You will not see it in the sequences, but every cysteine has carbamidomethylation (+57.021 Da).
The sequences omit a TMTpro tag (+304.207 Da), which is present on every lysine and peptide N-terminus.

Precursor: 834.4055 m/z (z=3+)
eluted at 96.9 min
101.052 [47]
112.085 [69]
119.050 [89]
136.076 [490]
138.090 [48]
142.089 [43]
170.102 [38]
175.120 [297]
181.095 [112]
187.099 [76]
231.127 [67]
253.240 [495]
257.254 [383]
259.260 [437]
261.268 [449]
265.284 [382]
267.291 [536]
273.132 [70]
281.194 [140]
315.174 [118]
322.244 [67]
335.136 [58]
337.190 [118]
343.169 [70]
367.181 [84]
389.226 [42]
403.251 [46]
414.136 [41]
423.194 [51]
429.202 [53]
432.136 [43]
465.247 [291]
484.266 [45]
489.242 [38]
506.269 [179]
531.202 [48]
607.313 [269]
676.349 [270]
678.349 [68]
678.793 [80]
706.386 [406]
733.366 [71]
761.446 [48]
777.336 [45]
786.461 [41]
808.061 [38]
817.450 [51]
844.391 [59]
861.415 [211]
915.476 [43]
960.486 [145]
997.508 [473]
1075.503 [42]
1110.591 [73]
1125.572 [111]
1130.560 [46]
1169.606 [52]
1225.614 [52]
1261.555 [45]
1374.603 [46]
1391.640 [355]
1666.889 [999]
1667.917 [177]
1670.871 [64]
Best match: CPNGQVDSNDIYQVTPAYR (prob. 0.99)
Modified residues: only the fixed ones
Molecular formula: C101[13C]7H166N28[15N]2O36S
Intensity explained: 39%
Cleavages seen: 13 of 18
Organism: Cricetulus griseus
Order taken from the database: P2-N3, S8-N9, Y12-Q13, P16-Y18
Assignments: {"imm. R-NH3": 112.085, "imm. Y": 136.076, "y(1)": 175.120, "internal-DSND": 432.136, "b(1)": 465.247, "y(4)-NH3": 489.242, "y(4)": 506.269, "y(5)": 607.313, "b(3)": 676.349, "y(6)": 706.386, "b(4)": 733.366, "b(5)-NH3": 844.391, "b(5)": 861.415, "b(6)": 960.486, "y(8)": 997.508, "b(7)": 1075.503, "y(9)": 1110.591, "y(10)": 1225.614, "b(10)-NH3": 1374.603, "b(10)": 1391.640}

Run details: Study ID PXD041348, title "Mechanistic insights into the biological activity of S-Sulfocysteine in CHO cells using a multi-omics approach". Species of origin: Cricetulus griseus. Recorded for this sample: run type: fraction series; strain: CHO-K1 GS; material: cells; extract: tryptic peptides, high pH reversed-phase fraction; fraction: fraction 2. Proteolytic enzyme: trypsin. These spectra were measured on timsTOF Pro.